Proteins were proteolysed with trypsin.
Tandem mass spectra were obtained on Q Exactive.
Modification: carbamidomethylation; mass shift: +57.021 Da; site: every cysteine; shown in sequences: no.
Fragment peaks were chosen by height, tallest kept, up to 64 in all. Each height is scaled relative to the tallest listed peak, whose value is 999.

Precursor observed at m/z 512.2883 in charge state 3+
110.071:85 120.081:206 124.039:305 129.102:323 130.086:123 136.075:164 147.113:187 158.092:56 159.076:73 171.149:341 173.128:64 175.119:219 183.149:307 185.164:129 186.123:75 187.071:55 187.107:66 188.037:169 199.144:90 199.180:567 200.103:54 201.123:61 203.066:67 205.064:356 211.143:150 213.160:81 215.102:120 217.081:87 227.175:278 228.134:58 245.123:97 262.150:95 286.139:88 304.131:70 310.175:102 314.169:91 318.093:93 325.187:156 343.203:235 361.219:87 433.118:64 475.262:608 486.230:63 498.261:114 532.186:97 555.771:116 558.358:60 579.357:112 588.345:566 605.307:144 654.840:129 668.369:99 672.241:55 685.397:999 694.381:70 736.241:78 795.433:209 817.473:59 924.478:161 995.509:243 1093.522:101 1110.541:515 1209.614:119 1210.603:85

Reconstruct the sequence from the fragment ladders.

In neutral form, the 3+ precursor at m/z 512.2883 has a mass of 1533.843 Da.

y ladder, read from the C-terminal end, beginning with water plus a proton (19.018):
y1 147.113: +128.095 = K
y2 310.175: +163.062 = Y
y4 579.357: +269.182 = a gap that fits L/I + R (order open)
y5 694.381: +115.024 = D
y6 795.433: +101.052 = T
y7 924.478: +129.045 = E
y8 995.509: +71.031 = A
y9 1110.541: +115.032 = D
y10 1209.614: +99.073 = V
From the last y ion to the intact peptide (MH+): 325.24 = unidentified residues

Putting the steps together: {325.24}VDAETD{269.182}YK. This is not a full sequence.

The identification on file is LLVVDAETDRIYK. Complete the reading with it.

The gap of 325.24 is LLV, calculated 325.237.
The gap of 269.182 is RI, calculated 269.185.
Calculated mass 1533.840 Da; observed 1533.843 Da.

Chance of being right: 0.99
Annotation: 129.102 -> y1-H2O, 130.086 -> y1-NH3, 136.075 -> Imm-Y, 147.113 -> y1, 199.180 -> a2, 227.175 -> b2, 286.139 -> VDA internal, 310.175 -> y2, 314.169 -> VVD internal, 498.261 -> y8 2+, 555.771 -> y9 2+, 579.357 -> y4, 605.307 -> y10 2+, 654.840 -> y11 2+, 694.381 -> y5, 795.433 -> y6, 924.478 -> y7, 995.509 -> y8, 1093.522 -> y9-NH3, 1110.541 -> y9, 1209.614 -> y10